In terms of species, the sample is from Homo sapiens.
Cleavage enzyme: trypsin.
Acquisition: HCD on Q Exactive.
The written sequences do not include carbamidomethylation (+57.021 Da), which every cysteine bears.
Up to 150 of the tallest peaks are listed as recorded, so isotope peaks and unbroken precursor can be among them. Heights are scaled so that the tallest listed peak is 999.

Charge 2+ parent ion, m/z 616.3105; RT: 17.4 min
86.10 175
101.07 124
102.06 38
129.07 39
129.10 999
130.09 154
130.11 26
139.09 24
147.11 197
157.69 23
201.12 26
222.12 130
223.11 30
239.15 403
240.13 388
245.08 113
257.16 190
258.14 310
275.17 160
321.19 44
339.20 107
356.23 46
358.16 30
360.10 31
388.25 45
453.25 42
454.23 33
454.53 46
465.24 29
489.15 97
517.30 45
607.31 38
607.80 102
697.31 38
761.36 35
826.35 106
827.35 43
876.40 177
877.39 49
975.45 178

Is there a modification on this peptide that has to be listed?
No, none to report.

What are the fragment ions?
y1	147.11
y2	275.17
y3	388.25
y4	517.30
y6	761.36
y7	876.40
y8	975.45
b2	257.16
b3	356.23
y1-18	129.10
y1-17	130.09
y2-17	258.14
b2-18	239.15
b2-17	240.13
b3-17	339.20
b4-18	453.25
b4-17	454.23
b6-18	697.31
b7-18	826.35
a1	101.07
prec-18(2+)	607.31
prec-17(2+)	607.80
internal DE	245.08
internal DED	360.10
internal DEDE	489.15
L/I immonium	86.10
E immonium	102.06
y1-18 M+1	130.11
b7-18 M+1	827.35

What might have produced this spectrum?
QKVDEDEIQK [99%]

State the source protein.
Transcription initiation factor TFIID subunit 11 (TAF11, Q15544), residues 96 to 105.

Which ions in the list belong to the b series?
b2 and b3.

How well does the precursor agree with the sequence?
The theoretical m/z is 616.3119, which gives an error of -2.2 ppm.